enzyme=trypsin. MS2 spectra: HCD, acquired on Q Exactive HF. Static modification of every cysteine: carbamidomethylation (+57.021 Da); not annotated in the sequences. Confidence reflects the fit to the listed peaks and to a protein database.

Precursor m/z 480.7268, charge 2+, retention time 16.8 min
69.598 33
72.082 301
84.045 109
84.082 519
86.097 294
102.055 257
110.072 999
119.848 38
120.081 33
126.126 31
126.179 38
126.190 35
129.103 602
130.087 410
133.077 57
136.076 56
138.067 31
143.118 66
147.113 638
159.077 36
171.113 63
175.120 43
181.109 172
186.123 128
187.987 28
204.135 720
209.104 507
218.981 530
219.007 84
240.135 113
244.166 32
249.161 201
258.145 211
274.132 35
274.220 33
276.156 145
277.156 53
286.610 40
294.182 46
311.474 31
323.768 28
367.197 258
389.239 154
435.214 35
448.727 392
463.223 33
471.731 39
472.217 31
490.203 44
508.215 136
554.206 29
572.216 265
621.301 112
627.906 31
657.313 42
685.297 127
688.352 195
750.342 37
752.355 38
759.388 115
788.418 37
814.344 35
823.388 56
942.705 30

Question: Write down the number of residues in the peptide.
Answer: Residue count: 8.

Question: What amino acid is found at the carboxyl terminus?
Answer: Lysine, written K.

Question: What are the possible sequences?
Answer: HAM[Oxidation]TDIEK - 0.99

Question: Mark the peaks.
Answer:
- 84.045: Imm-E-H2O
- 84.082: Imm-K-NH3
- 86.097: Imm-L/I
- 102.055: Imm-E
- 110.072: Imm-H
- 129.103: y1-H2O
- 130.087: y1-NH3
- 147.113: y1
- 181.109: a2
- 209.104: b2
- 258.145: y2-H2O
- 276.156: y2
- 286.610: b5²⁺
- 389.239: y3
- 448.727: prec-CH4SO²⁺
- 472.217: prec-NH3²⁺
- 508.215: b5-CH4SO
- 554.206: b5-H2O
- 572.216: b5
- 621.301: b6-CH4SO
- 685.297: b6
- 688.352: y6-CH4SO
- 750.342: b7-CH4SO
- 752.355: y6
- 759.388: y7-CH4SO
- 814.344: b7
- 823.388: y7